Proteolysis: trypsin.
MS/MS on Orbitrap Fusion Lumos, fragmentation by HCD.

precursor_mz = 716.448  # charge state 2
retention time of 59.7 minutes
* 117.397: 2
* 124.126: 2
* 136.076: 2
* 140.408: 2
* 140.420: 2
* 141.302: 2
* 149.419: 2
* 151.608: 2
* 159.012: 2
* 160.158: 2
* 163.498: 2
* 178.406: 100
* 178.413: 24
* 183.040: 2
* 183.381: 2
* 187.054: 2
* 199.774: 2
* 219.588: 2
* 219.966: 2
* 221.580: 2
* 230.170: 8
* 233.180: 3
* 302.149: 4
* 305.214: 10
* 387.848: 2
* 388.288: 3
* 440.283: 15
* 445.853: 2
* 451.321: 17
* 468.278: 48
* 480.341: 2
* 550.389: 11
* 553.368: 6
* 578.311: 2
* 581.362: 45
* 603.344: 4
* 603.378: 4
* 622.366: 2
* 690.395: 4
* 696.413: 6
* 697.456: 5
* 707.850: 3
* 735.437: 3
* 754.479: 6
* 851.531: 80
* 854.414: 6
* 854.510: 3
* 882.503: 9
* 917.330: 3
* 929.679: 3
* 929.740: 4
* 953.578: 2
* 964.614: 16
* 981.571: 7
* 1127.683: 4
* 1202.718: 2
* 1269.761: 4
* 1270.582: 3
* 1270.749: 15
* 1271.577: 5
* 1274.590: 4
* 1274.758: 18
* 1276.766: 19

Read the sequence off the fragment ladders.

Neutral precursor mass: 1430.881 Da, from m/z 716.448 at charge 2+.

y series, read from the C-terminus, beginning at water plus a proton (19.018):
y1 451.321: +432.303 = K(+304.21)
y2 550.389: +99.068 = V
y3 697.456: +147.067 = F
y4 754.479: +57.023 = G
y5 851.531: +97.052 = P
y6 964.614: +113.083 = L/I
Taking the last y ion from MH+ leaves 467.27 = Y with the terminal +304.21

Take a proton (1.007) as the start and read the b series from the N-terminus:
b1 468.278: +467.271 = Y with the terminal +304.21
b2 581.362: +113.084 = L/I
b4 735.437: +154.075 = a gap that fits G + P (order open)
b5 882.503: +147.066 = F
b6 981.571: +99.068 = V
Step from the final b ion to the whole peptide (MH+ - H2O): 432.31 = K(+304.21)

matched_peptide = (tmtpro)-YLPGFVK(tmtpro); calculated_mass = 1430.878 Da. The steps do not tell L from I, so the letters chosen there are not shown by the ladders.

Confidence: confident
Annotated peaks:
m/z 451.321: y1
m/z 550.389: y2
m/z 697.456: y3
m/z 754.479: y4
m/z 851.531: y5
m/z 964.614: y6
m/z 468.278: b1
m/z 581.362: b2
m/z 735.437: b4
m/z 882.503: b5
m/z 981.571: b6
m/z 440.283: a1
m/z 553.368: a2
m/z 854.510: a5
m/z 953.578: a6
m/z 302.149: internal-PGF
m/z 136.076: Imm-Y
m/z 305.214: whole tag